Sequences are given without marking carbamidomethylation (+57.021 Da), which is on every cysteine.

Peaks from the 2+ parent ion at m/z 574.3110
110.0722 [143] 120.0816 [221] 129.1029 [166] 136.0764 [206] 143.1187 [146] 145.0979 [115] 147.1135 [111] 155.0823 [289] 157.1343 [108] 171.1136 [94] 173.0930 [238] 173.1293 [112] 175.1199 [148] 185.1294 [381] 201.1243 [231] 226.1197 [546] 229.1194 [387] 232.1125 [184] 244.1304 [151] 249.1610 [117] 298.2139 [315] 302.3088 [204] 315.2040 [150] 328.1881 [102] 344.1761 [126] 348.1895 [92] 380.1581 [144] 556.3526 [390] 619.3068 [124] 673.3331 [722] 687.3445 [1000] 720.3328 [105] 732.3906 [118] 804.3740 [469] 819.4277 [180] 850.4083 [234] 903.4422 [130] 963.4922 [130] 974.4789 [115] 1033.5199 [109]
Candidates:
1. LALYPSAQER (strong)
PTMs: none; Monoisotopic mass: 1146.6033 Da; Explained intensity: 29%; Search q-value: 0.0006; Source protein: 2',5'-phosphodiesterase 12 (PDE12, Q08DF7); Order not fixed by the main ion series: L1-A2, P5-E9
Interpreted peaks: 687.3445: y6, 185.1294: b2, 298.2139: b3, 850.4083: y7, 136.0764: imm(Y), 175.1199: y1, 963.4922: y8, 344.1761: y6(2+), 157.1343: a2

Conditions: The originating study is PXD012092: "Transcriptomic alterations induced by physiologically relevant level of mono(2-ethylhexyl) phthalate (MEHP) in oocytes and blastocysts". The sample is from Bos taurus. The study tests whether a physiologically relevant residual level of MEHP (20 nM) during in vitro maturation of bovine oocytes alters the oocytes and the blastocysts derived from them. The oocytes were matured with or without MEHP for 22 h, and a feasibility proteomic comparison was made on pools of 200 mature oocytes per group (control and MEHP). Conditions of this sample: material: in vitro matured oocytes (pool of 200). The proteins underwent trypsin digestion. Analysis was carried out on Q Exactive.